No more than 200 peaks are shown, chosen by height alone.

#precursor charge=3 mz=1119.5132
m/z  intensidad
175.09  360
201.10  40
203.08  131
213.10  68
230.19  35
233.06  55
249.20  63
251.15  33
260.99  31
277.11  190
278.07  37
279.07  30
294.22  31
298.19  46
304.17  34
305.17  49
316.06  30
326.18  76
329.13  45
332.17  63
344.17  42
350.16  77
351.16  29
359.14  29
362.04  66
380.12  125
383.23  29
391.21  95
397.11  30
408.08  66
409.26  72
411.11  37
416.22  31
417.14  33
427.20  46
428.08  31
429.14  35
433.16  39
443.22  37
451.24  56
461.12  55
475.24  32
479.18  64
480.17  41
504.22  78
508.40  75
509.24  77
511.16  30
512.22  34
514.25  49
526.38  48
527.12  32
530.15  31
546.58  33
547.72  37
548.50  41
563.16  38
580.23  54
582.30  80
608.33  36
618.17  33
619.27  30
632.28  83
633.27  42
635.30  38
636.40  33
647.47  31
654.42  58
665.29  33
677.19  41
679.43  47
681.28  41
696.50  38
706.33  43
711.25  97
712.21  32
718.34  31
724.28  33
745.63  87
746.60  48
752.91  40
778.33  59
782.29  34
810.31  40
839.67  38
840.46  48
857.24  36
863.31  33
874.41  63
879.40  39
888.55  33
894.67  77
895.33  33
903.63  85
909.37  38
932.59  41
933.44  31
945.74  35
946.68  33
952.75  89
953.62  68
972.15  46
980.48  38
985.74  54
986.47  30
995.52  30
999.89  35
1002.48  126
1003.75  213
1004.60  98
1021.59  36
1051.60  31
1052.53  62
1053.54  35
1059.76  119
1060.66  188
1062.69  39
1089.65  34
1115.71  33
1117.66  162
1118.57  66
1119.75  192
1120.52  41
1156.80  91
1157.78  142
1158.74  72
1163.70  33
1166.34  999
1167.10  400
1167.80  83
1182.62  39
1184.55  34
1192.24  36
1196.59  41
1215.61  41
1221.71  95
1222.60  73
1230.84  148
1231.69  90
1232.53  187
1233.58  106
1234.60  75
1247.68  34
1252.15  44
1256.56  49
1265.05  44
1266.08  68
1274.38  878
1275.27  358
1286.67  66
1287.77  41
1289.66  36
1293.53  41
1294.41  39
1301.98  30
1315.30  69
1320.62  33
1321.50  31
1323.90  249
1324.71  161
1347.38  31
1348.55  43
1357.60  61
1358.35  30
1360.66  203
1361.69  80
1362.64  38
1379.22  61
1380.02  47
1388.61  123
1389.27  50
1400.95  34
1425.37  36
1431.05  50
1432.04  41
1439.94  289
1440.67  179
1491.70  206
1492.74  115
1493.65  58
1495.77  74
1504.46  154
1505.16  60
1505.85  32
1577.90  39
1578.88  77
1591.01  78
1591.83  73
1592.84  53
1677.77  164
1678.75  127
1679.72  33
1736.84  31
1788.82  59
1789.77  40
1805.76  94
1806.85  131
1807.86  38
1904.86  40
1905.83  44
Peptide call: AMFECEVSEPDITVQWMKDDQELQITDR (0.99)
Modifications: none; Elemental formula: C143H222N36O51S3; Share of listed intensity explained: 40%; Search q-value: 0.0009; Protein's organism: Homo sapiens; Neutral mass: 3355.518 Da; Stretches of unproven order: A1-M2, D11-I12, E22-L23, T26-D27
Peaks accounted for: y1 = 175.09; b2 = 203.08; b3-H2O = 332.17; b3 = 350.16; y3 = 391.21; b4 = 479.18; y4 = 504.22; y5 = 632.28; y5 13C = 633.27; b6 = 711.25; b6 13C = 712.21; y18^3 = 745.63; b7 = 810.31; y7 = 874.41; y14^2 = 903.63; y15^2 = 952.75; y8 = 1002.48; y16^2 = 1003.75; y19^2 = 1166.34; y20-H2O^2 = 1221.71; y20^2 = 1230.84; y10 = 1232.53; y10 13C = 1233.58; y21^2 = 1274.38; y22^2 = 1323.90; y11 = 1360.66; y11 13C = 1361.69; y23^2 = 1388.61; y24^2 = 1439.94; y12 = 1491.70; y12 13C = 1492.74; y25^2 = 1504.46; y13 = 1677.77; y13 13C = 1678.75; y14 = 1805.76; y15 = 1904.86; y15 13C = 1905.83

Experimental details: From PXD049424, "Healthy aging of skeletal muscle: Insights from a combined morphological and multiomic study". organism=Homo sapiens. Experimental condition: material: skeletal muscle biopsy; clinical group: healthy (no neuromuscular disorder); extract: whole tissue protein lysate, tryptic digest. Cleavage enzyme: trypsin. For these measurements the instrument was Orbitrap Fusion Lumos and fragmentation was done by HCD. Fragment m/z values are accurate only to about 0.5.